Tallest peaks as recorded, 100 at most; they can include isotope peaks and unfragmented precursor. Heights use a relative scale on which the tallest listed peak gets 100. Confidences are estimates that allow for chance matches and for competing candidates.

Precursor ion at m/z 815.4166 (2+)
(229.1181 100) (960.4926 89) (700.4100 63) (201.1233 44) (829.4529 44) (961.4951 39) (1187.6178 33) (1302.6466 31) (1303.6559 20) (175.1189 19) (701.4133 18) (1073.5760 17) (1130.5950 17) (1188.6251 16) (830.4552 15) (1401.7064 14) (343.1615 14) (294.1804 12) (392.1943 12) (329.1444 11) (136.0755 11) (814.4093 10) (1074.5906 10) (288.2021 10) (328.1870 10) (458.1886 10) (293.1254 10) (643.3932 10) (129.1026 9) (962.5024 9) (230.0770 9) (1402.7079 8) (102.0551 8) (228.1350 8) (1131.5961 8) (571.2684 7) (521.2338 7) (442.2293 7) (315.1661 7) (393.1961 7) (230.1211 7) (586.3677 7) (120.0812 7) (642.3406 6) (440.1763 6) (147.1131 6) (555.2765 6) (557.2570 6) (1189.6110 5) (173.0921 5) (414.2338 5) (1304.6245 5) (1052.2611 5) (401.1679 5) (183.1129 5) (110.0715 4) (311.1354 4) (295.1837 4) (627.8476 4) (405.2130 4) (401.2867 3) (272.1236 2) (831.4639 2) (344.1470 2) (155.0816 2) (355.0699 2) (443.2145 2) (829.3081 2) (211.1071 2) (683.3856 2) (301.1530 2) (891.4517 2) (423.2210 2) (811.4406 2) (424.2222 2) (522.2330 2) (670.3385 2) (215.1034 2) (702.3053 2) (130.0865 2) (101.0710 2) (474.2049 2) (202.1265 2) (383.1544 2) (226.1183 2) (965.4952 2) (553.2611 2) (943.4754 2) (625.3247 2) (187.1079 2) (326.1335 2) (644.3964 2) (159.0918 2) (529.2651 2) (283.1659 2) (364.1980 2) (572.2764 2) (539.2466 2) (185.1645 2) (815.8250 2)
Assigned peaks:
y1: 175.1189
y2: 288.2021
y3: 401.2867
y5: 586.3677
y6: 643.3932
y7: 700.4100
y8: 829.4529
y9: 960.4926
y10: 1073.5760
y11: 1130.5950
y12: 1187.6178
y13: 1302.6466
y14: 1401.7064
b2: 229.1181
b3: 328.1870
b4: 443.2145
b6: 557.2570
b7: 670.3385
y7-NH3: 683.3856
y8-H2O: 811.4406
y9-NH3: 943.4754
b2-H2O: 211.1071
b6-H2O: 539.2466
a2: 201.1233
a6: 529.2651
a7: 642.3406
int VD-CO: 187.1079
int VD: 215.1034
int GGI: 228.1350
int DGG: 230.0770
int VDG: 272.1236
int EVD-H2O: 326.1335
int VDGG: 329.1444
int DGGI: 343.1615
int EVD: 344.1470
int EVDG: 401.1679
Imm-Q: 101.0710
Imm-E: 102.0551
a2+i: 202.1265
b2+i: 230.1211
y6+i: 644.3964
y7+i: 701.4133
y8+i: 830.4552
y8+2i: 831.4639
y9+i: 961.4951
y9+2i: 962.5024
y11+i: 1131.5961
y12+i: 1188.6251
y13+i: 1303.6559
y14+i: 1402.7079
Interpretation: VEVDGGIMEGGGQILR (99%)
Chemical formula: C68H116N20O24S; Precursor mass error: -0.3 ppm; Intensity explained: 76%; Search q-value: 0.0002; Protein: RNA 3'-terminal phosphate cyclase (RtcA, Q9D7H3); Species: Mus musculus; Neutral mass: 1628.819 Da

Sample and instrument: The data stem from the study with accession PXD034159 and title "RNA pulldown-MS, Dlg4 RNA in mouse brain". Taxon: Mus musculus. Recorded for this sample: material: brain lysate; extract: RNA pulldown eluate (biotin elution). Enzymatic digestion was performed using trypsin. Acquisition was done on Q Exactive HF.